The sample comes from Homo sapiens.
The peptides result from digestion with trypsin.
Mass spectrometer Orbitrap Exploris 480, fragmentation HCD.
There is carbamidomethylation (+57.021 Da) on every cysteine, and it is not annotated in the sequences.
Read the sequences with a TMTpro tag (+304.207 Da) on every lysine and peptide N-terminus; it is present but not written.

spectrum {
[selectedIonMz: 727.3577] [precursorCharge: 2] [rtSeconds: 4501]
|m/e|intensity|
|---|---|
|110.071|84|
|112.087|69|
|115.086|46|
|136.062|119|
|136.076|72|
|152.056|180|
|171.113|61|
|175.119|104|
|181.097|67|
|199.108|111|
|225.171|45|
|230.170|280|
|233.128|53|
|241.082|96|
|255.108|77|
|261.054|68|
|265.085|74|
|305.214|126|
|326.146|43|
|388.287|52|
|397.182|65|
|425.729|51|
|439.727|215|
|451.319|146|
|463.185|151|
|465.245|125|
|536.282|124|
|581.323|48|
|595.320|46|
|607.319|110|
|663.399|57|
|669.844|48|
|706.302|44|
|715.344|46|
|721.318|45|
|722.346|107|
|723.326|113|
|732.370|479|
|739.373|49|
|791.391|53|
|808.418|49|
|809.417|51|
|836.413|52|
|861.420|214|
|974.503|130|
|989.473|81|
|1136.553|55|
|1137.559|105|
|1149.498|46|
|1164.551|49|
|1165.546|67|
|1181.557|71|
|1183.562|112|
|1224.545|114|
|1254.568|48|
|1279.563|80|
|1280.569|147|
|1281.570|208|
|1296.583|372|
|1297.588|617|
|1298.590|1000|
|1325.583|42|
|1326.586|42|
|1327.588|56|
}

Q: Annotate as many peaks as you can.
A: 265.09 is y2, 463.19 is y4, 732.37 is y6, 989.47 is y9, 465.25 is b1, 536.28 is b2, 607.32 is b3, 722.35 is b4, 439.73 is b5^2, 595.32 is b8^2, 715.34 is y6-17, 861.42 is b5-17, 974.50 is b6-17, 112.09 is immonium R-17, 305.21 is intact tag

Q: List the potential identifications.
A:
1. CAADRLPTMD (confidence 0.99)

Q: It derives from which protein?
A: Formylglycine-generating enzyme (SUMF1, Q8NBK3), residues 365 to 374.

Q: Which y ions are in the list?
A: y2, y4, y6 and y9.

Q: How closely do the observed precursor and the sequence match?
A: That is an error of -1.2 ppm, since the calculated m/z is 727.3586.